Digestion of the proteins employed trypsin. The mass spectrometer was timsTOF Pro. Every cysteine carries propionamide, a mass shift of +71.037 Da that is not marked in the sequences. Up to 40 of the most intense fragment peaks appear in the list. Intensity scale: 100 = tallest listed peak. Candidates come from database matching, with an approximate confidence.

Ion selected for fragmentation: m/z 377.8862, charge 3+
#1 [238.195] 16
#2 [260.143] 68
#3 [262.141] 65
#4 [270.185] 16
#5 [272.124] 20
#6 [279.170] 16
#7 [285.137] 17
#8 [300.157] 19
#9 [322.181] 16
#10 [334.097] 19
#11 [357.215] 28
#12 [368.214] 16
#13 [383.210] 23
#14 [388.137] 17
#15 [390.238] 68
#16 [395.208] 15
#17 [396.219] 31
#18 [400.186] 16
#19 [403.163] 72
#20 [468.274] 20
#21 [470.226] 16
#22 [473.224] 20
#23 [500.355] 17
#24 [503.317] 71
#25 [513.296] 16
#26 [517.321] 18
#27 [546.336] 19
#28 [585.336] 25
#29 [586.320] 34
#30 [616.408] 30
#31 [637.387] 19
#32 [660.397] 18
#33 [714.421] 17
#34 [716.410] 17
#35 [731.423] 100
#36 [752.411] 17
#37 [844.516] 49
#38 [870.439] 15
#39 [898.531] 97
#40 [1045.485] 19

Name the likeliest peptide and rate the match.
ICLDILKDK
Confidence in the match: near certain, 99%

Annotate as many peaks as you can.
262.141 (y2); 390.238 (y3); 503.317 (y4); 616.408 (y5); 731.423 (y6); 844.516 (y7); 357.215 (y6-H2O++); 383.210 (b3-H2O); 260.143 (a2); 403.163 (CLD internal)

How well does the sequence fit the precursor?
theoretical_mz=377.8863; error=-0.1 ppm.

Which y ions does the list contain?
y2, y3, y4, y5, y6 and y7.

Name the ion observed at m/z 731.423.
The ion at m/z 731.423 is y6, corresponding to the last 6 residues (DILKDK), charge 1+.